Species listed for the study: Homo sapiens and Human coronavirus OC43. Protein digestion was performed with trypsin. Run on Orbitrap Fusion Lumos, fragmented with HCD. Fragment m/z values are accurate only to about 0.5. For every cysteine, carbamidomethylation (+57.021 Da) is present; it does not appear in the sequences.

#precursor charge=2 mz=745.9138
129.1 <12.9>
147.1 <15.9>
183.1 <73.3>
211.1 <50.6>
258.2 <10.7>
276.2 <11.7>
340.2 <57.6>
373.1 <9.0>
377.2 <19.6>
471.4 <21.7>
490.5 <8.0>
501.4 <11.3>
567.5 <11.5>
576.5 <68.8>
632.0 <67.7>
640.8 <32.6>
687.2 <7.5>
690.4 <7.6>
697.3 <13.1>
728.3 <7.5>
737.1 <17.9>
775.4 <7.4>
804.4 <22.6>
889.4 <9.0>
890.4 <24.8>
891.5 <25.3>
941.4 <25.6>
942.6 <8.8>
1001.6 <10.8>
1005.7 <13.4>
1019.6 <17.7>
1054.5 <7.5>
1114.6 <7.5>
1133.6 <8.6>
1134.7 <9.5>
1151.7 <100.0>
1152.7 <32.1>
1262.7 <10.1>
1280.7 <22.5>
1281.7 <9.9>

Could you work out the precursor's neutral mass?
1489.813 Da. Working: subtract the proton mass 1.00728 from the m/z, then multiply by 2.

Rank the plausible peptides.
PIEPLHNLSLTEK (99%)

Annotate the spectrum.
129.1 [y1-H2O] | 147.1 [y1] | 183.1 [a2] | 211.1 [b2] | 258.2 [y2-H2O] | 276.2 [y2] | 340.2 [b3] | 377.2 [y3] | 471.4 [y8++] | 490.5 [y4] | 501.4 [b9++] | 567.5 [y10-H2O++] | 576.5 [y10++] | 632.0 [y11-H2O++] | 640.8 [y11++] | 687.2 [b6] | 690.4 [y6] | 697.3 [y12++] | 737.1 [precursor-H2O++] | 804.4 [y7] | 941.4 [y8] | 942.6 [y8 M+1] | 1001.6 [b9] | 1054.5 [y9] | 1114.6 [b10] | 1133.6 [y10-H2O] | 1151.7 [y10] | 1152.7 [y10 M+1] | 1262.7 [y11-H2O] | 1280.7 [y11] | 1281.7 [y11 M+1]

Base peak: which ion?
The annotation at m/z 1151.7 is y10, which stands for the last 10 residues (PLHNLSLTEK), charge 1+.

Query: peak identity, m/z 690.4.
The ion observed at m/z 690.4 is y6. It represents the last 6 residues (LSLTEK), charge 1+.